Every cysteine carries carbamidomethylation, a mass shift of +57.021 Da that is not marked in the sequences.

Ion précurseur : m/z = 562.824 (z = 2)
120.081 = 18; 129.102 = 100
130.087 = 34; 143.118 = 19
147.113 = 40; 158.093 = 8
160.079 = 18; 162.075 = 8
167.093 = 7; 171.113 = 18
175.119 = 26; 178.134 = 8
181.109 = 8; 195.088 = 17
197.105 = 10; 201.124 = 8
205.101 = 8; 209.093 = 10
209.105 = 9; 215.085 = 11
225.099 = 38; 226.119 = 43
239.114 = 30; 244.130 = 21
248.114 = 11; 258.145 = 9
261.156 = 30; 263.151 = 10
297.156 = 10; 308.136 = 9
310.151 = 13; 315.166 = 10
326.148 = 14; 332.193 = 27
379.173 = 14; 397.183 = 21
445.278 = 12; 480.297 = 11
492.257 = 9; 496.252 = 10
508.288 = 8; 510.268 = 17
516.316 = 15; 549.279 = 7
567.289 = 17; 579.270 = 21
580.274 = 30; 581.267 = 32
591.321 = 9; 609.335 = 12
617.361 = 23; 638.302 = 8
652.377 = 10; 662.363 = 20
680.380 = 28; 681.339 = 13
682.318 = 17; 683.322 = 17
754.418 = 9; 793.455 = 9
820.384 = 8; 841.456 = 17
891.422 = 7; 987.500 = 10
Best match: LGISHTAIANK
Confidence: firm
Modified residues: none; Calculated monoisotopic mass: 1123.6350 Da; Backbone bonds with an ion: 9 of 10; Precursor neutral mass: 1123.633 Da; Stretches of unproven order: L1-G2
Assignments: y1-H2O at 129.102 | y1-NH3 at 130.087 | a2 at 143.118 | y1 at 147.113 | b2 at 171.113 | y2-NH3 at 244.130 | int(GIS) at 258.145 | y2 at 261.156 | int(SHT-H2O) at 308.136 | int(HTA) at 310.151 | y3-NH3 at 315.166 | int(SHT) at 326.148 | y3 at 332.193 | int(SHTA) at 397.183 | y4 at 445.278 | b5 at 508.288 | y5 at 516.316 | b6-H2O at 591.321 | b6 at 609.335 | y6 at 617.361 | b7-H2O at 662.363 | y7 at 754.418 | b8 at 793.455 | y8 at 841.456

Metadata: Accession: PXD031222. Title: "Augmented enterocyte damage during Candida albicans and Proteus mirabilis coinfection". Species in the dataset: Candida albicans and Proteus mirabilis HI4320. Conditions of this sample: strain: HI4320; medium: KBM cell culture medium; treatment: none (unconditioned medium); time: 5 h. The protein sample was treated with trypsin for digestion. What were the spectra measured on? Q Exactive HF.